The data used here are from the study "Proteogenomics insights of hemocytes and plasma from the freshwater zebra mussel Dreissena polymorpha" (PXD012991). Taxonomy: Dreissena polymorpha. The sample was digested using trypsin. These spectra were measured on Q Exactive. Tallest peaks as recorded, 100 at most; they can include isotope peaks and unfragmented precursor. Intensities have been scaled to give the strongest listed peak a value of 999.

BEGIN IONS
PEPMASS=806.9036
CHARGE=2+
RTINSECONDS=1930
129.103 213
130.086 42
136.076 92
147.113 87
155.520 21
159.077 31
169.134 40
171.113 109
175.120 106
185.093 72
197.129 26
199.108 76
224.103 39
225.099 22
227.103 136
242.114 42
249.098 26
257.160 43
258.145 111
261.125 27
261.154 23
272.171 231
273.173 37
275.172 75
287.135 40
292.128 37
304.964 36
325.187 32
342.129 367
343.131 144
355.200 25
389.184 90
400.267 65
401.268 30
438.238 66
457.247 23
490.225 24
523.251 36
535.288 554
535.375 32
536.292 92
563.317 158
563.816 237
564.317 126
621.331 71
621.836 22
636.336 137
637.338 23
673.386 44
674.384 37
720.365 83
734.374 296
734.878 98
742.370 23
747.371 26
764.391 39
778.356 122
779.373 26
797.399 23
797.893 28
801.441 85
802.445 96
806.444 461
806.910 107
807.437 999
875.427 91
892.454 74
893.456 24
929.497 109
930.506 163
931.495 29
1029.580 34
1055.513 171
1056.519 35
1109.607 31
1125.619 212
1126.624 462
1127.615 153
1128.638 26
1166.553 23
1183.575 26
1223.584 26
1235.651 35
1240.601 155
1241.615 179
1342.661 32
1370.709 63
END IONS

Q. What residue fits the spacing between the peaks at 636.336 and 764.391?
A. Delta = 128.055; match: glutamine (Q) (residue mass 128.059).

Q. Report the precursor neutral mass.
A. With 1.00728 as the proton mass, (m/z − 1.00728) × 2 = 1611.793 Da.

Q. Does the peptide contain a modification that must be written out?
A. No modification to report.

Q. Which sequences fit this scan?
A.
- IGTTGQYQQTPYQK	secure

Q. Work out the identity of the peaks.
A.
535.288: y4
129.103: y1-H2O
1241.615: y10 iso1
1055.513: y8
1240.601: y10
636.336: y5
258.145: y2-NH3
171.113: b2
536.292: y4 iso1
136.076: imm Y
875.427: y7-NH3
389.184: int. PYQ
147.113: y1
275.172: y2
892.454: y7
438.238: y3
257.160: y2-H2O
130.086: y1-NH3
287.135: int. TGQ
764.391: y6
1056.519: y8 iso1
797.893: parent-H2O(2+)
1183.575: y9
747.371: y6-NH3
355.200: b4-H2O
893.456: y7 iso1
637.338: y5 iso1
1166.553: y9-NH3

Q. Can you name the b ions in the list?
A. b2.

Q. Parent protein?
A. Poly [ADP-ribose] polymerase (DPMN_097140, A0A9D4R635), residues 475 to 488.

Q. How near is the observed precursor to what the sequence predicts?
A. Calculated m/z: 806.9019; error: +2.1 ppm.